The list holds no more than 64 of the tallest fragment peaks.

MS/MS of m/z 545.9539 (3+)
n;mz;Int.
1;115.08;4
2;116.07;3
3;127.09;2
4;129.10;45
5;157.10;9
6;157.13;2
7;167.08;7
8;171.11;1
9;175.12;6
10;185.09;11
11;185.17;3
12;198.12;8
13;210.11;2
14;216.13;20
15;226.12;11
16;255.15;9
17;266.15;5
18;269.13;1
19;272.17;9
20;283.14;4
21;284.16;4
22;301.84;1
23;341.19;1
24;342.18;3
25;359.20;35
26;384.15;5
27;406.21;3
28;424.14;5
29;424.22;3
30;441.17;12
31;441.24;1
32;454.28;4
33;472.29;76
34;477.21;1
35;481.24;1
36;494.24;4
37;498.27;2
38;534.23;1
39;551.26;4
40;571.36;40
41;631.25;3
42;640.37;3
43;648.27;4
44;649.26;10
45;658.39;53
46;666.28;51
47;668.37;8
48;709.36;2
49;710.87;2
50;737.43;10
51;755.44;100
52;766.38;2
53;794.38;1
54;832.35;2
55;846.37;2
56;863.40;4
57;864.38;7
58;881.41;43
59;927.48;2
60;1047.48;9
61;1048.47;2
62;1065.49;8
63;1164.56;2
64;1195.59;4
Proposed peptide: SKPQGPNGDPSVLSPR
Confidence: 95%
Modifications: none; Chemical formula: C69H114N22O24; Explained intensity: 75%; From protein: Pru domain-containing protein (SMACR_05728, A0A8S8ZEJ6); Protein positions: 107-122; Protein's organism: Sordaria macrospora; Order not shown by the fragments: S1-K2, Q4-G5, P6-N7
Identified fragments: b3 2+ = 157.10; PS-H2O internal = 167.08; y1 = 175.12; PS internal = 185.09; b2-H2O = 198.12; b2 = 216.13; PQ internal = 226.12; y2-NH3 = 255.15; PSV-H2O internal = 266.15; GPN internal = 269.13; y2 = 272.17; PQG internal = 283.14; PSV internal = 284.16; y3-H2O = 341.19; y3-NH3 = 342.18; y3 = 359.20; PNGD internal = 384.15; b4-NH3 = 424.22; y4-H2O = 454.28; y4 = 472.29; b5-NH3 = 481.24; PQGPN internal = 494.24; b5 = 498.27; PQGPNG internal = 551.26; y5 = 571.36; y6-H2O = 640.37; y6 = 658.39; b7 = 709.36; y14 2+ = 710.87; y7-H2O = 737.43; y7 = 755.44; b8 = 766.38; b9-H2O = 863.40; b9-NH3 = 864.38; b9 = 881.41; b11-H2O = 1047.48; b11-NH3 = 1048.47; b11 = 1065.49; b12 = 1164.56

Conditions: This sample is of Sordaria macrospora origin. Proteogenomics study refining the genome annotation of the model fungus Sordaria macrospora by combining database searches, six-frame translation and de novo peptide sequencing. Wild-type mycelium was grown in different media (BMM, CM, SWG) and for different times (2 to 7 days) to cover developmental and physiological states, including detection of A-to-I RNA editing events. Conditions of this sample: strain: R19027 (wild type); genotype: wild type; genome: PRJNA391581; material: mycelium; time: 7 days; medium: BMM liquid medium; method: trypsin digestion, pH 8. Digested with trypsin.